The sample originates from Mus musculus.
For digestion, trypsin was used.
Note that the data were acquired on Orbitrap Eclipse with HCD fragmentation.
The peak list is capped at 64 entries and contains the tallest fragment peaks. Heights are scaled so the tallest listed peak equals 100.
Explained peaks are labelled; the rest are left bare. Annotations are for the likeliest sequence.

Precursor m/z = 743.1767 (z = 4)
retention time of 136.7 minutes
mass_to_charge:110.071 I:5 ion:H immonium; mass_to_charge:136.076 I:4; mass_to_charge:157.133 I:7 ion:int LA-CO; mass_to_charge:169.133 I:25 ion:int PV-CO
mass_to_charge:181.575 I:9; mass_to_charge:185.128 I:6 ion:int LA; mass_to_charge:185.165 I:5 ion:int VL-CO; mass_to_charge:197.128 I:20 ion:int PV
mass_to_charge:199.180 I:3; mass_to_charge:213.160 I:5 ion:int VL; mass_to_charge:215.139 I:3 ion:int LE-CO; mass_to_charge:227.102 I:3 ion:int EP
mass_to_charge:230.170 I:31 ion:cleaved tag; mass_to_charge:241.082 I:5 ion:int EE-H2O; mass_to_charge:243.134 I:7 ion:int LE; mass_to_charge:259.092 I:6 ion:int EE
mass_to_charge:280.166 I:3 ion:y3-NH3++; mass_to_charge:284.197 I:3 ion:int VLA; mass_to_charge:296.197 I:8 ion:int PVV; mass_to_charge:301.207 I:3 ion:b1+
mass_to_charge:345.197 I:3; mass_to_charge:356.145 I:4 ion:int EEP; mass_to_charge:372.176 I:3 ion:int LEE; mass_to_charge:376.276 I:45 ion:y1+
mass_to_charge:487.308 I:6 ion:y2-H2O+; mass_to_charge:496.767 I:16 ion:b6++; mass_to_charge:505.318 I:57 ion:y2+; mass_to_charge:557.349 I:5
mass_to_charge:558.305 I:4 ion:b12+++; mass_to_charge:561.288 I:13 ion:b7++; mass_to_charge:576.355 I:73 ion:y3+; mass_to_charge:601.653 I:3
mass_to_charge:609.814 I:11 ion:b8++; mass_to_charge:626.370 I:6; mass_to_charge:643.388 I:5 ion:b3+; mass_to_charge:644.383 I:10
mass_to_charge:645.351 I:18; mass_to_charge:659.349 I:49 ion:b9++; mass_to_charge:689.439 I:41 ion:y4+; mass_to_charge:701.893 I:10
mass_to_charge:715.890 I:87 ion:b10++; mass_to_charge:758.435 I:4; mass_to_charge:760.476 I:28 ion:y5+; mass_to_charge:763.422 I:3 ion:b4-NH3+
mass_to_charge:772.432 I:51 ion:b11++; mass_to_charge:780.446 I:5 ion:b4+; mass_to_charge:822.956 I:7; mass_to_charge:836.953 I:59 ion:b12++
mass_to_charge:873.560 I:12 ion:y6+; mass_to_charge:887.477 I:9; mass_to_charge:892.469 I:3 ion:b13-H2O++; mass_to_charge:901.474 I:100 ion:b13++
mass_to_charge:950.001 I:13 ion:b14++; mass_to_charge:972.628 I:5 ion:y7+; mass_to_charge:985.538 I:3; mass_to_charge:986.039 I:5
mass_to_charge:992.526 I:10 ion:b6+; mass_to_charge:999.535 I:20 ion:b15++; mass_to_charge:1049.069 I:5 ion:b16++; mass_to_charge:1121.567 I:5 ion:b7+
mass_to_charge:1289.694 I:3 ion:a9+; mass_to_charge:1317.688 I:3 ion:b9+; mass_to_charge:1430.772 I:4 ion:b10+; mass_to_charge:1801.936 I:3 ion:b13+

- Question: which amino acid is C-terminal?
  Lysine, written K.

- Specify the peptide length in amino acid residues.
  The peptide has 22 residues.

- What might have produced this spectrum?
  (+229.16)-AWRHPDEPVLLEEPVVLALAEK(+229.16)
P(correct): 0.99

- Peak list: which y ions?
  y1, y2, y3, y4, y5, y6 and y7.

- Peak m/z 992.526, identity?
  The signal at m/z 992.526 is annotated b6+: the first 6 residues (AWRHPD), charge 1+.

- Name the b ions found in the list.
  b1, b3, b4, b6, b7, b8, b9, b10, b11, b12, b13, b14, b15 and b16.